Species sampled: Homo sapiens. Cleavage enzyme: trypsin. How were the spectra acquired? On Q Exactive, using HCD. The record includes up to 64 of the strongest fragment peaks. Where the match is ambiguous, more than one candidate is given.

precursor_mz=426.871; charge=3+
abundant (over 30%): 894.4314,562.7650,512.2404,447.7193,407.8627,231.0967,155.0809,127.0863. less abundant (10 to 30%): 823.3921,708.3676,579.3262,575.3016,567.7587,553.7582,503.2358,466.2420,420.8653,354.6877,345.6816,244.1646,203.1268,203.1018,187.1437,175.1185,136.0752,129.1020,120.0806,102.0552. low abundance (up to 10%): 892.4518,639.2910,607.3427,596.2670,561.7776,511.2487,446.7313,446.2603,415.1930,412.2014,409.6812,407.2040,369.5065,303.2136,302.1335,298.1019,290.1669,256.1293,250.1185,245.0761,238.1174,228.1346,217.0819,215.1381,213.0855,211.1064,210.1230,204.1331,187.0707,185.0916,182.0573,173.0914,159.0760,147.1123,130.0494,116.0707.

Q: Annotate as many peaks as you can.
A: 175.12 (y1 +R), 303.21 (y2 +K), 466.24 (y3 +M(diox)), 579.33 (y4 +L), 290.17 (y4++), 708.37 (y5 +E), 354.69 (y5++), 823.39 (y6 +D), 412.20 (y6++), 894.43 (y7 +A), 447.72 (y7++), 512.24 (y8++ +E), 562.77 (y9++ +T), 407.86 (y10+++ +P), 155.08 (b2 +GP), 256.13 (b3 +T), 345.68 (y5-H2O++), 503.24 (y8-H2O++), 553.76 (y9-H2O++), 238.12 (b3-H2O), 127.09 (a2), 228.13 (a3), 420.87 (p-H2O+++), 159.08 (int(AD-CO)), 187.07 (int(AD)), 203.10 (int(TE-CO)), 213.09 (int(TE-H2O)), 217.08 (int(DE-CO)), 231.10 (int(TE)), 245.08 (int(DE)), 302.13 (int(TEA)), 102.06 (imm(E))

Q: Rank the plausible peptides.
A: GPTEADELM(diox)KR, 90%